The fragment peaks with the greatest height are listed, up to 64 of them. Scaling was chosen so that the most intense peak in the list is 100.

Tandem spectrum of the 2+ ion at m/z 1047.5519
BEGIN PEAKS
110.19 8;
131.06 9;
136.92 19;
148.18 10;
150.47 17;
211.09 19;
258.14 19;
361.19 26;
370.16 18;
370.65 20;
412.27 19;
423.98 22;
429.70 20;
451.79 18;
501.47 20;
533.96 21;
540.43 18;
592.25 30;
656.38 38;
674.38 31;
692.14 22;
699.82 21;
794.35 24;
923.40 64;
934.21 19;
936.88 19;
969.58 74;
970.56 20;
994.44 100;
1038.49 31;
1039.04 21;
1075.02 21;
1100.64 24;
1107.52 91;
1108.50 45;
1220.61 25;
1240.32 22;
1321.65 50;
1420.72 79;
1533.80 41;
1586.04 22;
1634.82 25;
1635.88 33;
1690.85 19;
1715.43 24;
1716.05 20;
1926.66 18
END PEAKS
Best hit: FVNVTIVTILAETTSDNEK (confidence 0.99)
Theoretical neutral mass: 2093.0892 Da
Bonds covered: 11 of 18
Precursor neutral mass: 2093.089 Da
Order not fixed by the main ion series: F1-N3, S15-K19
Assigned peaks: y5 (592.25), y7 +TT (794.35), y8 +E (923.40), y9 +A (994.44), y10 +L (1107.52), y11 +I (1220.61), y12 +T (1321.65), y13 +V (1420.72), y14 +I (1533.80), y15 +T (1634.82), b3 +FVN (361.19), b6 +VTI (674.38), b6-H2O (656.38), b9-H2O (969.58), b9-NH3 (970.56), p-NH3 2+ (1039.04)

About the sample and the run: Experimental condition: run type: standard. Frag. method: HCD. Sample: chemically synthesised peptides.